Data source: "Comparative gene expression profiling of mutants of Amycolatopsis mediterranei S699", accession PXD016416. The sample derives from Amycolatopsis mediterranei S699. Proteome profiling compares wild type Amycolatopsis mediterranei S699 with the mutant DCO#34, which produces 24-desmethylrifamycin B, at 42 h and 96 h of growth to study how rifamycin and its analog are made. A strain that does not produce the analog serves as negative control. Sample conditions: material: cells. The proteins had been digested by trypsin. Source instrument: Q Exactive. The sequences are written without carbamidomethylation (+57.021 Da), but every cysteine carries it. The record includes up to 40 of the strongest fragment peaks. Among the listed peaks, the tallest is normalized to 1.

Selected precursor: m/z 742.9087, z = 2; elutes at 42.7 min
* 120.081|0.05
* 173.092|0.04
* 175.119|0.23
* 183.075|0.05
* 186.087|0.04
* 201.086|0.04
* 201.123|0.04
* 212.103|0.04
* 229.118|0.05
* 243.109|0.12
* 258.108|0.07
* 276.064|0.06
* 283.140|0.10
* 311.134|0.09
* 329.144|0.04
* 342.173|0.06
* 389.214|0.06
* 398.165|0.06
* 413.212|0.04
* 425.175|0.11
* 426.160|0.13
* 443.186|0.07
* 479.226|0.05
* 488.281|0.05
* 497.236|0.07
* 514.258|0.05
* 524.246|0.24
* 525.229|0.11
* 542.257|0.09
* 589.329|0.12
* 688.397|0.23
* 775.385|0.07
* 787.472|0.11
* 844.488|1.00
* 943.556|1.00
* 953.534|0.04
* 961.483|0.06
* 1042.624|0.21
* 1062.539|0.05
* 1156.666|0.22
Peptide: EAGANVVGVVTVVDR, almost certain
PTMs: none
Formula: C63H109N19O22
Mass error: +2.3 ppm
Intensity explained: 85%
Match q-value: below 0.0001
Organism: Amycolatopsis mediterranei
Neutral mass: 1483.803 Da
Order not fixed by the main ion series: E1-A2, V13-D14
Peaks accounted for:
- 173.09: a2
- 175.12: y1
- 183.08: b2-H2O
- 186.09: internal-AN
- 201.09: b2
- 201.12: internal-VT
- 243.11: internal-GAN
- 258.11: b3
- 311.13: b4-H2O
- 329.14: b4
- 389.21: y3
- 425.18: b5-H2O
- 426.16: b5-NH3
- 443.19: b5
- 488.28: y4
- 514.26: a6
- 524.25: b6-H2O
- 525.23: b6-NH3
- 542.26: b6
- 589.33: y5
- 688.40: y6
- 787.47: y7
- 844.49: y8
- 943.56: y9
- 1042.62: y10
- 1156.67: y11